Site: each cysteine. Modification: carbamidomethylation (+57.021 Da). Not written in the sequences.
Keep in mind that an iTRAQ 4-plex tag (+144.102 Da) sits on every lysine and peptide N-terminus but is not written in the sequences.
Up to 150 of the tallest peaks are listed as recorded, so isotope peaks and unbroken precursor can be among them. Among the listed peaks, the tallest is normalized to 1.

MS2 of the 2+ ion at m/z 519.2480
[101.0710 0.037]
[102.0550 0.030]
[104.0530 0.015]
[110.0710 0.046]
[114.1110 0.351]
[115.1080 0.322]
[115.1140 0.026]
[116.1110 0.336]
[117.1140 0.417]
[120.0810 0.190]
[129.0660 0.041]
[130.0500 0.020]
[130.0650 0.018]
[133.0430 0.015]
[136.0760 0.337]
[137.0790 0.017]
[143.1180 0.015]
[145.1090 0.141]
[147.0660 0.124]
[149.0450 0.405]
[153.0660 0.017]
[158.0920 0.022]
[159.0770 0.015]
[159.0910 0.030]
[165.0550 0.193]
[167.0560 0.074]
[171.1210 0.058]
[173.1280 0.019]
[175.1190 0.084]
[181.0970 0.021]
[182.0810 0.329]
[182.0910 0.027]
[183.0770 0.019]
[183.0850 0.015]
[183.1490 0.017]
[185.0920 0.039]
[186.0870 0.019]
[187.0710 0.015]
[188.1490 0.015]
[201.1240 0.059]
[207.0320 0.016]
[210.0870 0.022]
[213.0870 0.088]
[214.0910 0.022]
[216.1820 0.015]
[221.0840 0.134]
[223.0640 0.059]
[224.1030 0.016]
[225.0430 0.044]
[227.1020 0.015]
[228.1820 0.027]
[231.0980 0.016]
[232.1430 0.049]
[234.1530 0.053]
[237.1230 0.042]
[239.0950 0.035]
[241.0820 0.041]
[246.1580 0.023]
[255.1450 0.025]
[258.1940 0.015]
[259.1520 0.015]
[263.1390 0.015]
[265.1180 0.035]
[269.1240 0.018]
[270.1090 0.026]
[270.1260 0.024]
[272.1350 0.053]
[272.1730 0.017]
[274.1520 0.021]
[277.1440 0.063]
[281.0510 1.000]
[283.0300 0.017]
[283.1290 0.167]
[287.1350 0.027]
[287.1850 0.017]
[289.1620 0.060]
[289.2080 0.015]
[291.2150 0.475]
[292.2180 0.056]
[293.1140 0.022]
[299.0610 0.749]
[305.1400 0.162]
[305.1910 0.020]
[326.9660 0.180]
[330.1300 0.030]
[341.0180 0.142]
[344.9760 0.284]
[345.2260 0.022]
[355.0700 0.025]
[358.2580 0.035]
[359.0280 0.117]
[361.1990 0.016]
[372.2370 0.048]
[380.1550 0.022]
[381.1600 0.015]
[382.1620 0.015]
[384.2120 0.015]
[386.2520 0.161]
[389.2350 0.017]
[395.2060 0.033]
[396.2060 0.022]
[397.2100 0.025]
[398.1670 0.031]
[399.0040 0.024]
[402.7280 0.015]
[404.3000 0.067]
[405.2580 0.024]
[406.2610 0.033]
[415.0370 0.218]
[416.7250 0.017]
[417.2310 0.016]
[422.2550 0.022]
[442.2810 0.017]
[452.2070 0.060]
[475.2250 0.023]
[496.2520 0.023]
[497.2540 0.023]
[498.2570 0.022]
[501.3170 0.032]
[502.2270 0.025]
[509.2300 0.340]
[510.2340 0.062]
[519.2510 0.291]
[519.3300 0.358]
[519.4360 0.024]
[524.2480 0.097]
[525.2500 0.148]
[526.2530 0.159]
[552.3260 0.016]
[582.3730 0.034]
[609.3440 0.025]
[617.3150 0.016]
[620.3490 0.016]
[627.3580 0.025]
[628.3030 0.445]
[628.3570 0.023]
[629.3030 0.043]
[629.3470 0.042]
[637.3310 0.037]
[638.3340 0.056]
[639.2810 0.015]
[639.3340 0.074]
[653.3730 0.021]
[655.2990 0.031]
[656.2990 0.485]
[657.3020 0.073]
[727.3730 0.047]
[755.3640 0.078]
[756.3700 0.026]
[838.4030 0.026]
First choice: CFGFVTY 0.98
Precursor mass error: +0.4 ppm
Bond coverage: 6 of 6
Measured neutral mass: 1036.481 Da
Matched peaks: 656.2990 b4; 628.3030 a4; 117.1140 reporter ion; 114.1110 reporter ion; 509.2300 b3; 136.0760 imm Y; 116.1110 reporter ion; 182.0810 y1; 115.1080 reporter ion; 519.2510 prec(2+); 120.0810 imm F; 283.1290 y2; 305.1400 b1; 145.1090 whole tag; 755.3640 b5; 657.3020 b4 iso1; 277.1440 a1; 510.2340 b3 iso1; 452.2070 b2; 727.3730 a5; 629.3030 a4 iso1; 265.1180 y2-18; 115.1140 reporter ion; 838.4030 b6-18; 756.3700 b5 iso1; 137.0790 imm Y iso1; 183.0850 y1 iso1; 133.0430 imm C(cam)

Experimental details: Biological source: Mus musculus. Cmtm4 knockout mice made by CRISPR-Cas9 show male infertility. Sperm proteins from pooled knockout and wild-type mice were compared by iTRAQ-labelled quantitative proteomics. Recorded for this sample: material: sperm; itraq mix: Cmtm4 knockout and wild type. Cleaved with trypsin. Data acquired on Q Exactive.